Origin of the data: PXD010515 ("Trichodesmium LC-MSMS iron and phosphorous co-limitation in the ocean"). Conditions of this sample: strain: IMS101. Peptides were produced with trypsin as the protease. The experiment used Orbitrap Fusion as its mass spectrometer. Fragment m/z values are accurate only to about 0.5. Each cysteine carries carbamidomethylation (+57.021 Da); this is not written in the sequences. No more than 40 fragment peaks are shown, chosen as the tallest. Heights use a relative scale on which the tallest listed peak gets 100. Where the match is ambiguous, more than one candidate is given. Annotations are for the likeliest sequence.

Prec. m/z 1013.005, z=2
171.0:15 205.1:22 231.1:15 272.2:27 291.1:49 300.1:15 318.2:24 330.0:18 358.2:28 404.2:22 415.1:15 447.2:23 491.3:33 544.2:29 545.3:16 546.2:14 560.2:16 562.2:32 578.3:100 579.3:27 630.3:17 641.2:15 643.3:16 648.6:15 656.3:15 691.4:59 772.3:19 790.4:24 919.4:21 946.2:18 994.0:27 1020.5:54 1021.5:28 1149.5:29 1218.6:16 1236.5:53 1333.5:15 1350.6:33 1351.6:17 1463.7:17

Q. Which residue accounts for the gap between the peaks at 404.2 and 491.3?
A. Gap 87.1: serine (S), residue mass 87.0.

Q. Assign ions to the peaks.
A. y3 +GSK = 291.1, y4 +I = 404.2, y5 +S = 491.3, y6 +S = 578.3, y7 +I = 691.4, y8 +V = 790.4, y9 +E = 919.4, y10 +T = 1020.5, y11 +E = 1149.5, y12 +S = 1236.5, y13 +N = 1350.6, y14 +L = 1463.7, b2 +FG = 205.1, b3 +I = 318.2, b4 +E = 447.2, b5 +D = 562.2, y6-H2O = 560.2, y13-NH3 = 1333.5, b3-H2O = 300.1, b5-H2O = 544.2, b7-NH3 = 772.3, y12-H2O or b11-NH3 = 1218.6, y6 iso1 = 579.3, y10 iso1 = 1021.5, y13 iso1 = 1351.6

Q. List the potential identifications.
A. FGIEDLNSETEVISSIGSK [secure, 99%]

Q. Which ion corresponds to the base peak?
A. The signal at m/z 578.3 corresponds to y6, namely the last 6 residues (SSIGSK), charge 1+.

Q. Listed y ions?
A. y3, y4, y5, y6, y7, y8, y9, y10, y11, y12, y13 and y14.

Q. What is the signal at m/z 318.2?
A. m/z 318.2 is b3: the first 3 residues (FGI), charge 1+.

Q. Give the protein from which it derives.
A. Aminotransferase (Tery_0487, Q118Y1), residues 85 to 103.